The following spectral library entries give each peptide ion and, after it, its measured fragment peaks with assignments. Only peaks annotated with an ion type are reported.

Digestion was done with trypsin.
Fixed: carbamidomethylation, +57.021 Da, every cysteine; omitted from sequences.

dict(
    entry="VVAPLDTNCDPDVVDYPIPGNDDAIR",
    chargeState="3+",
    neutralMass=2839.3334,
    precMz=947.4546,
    peakList={136.075: (29, "immonium Y"), 169.097: (4, "AP internal"), 171.149: (5, "a2"), 175.119: (10, "y1"), 183.149: (20, "PL-CO internal"), 199.144: (13, "b2"), 211.144: (10, "PL internal"), 213.087: (12, "DP internal"), 270.181: (10, "b3"), 282.181: (6, "APL internal"), 312.155: (6, "PDV internal"), 326.171: (7, "PLD internal"), 359.240: (8, "y3"), 376.150: (4, "DYP internal"), 429.209: (42, "y8²⁺"), 474.265: (9, "y4"), 526.250: (10, "PDVVD internal"), 595.341: (5, "b6"), 696.392: (4, "b7"), 760.355: (7, "y7"), 793.409: (4, "b8-NH3"), 857.409: (100, "y8"), 970.493: (9, "y9"), 1067.546: (85, "y10"), 1085.490: (13, "b10"), 1230.613: (12, "y11"), 1297.569: (15, "b12"), 1345.633: (12, "y12"), 1396.629: (5, "b13")}
)
P(correct): 99%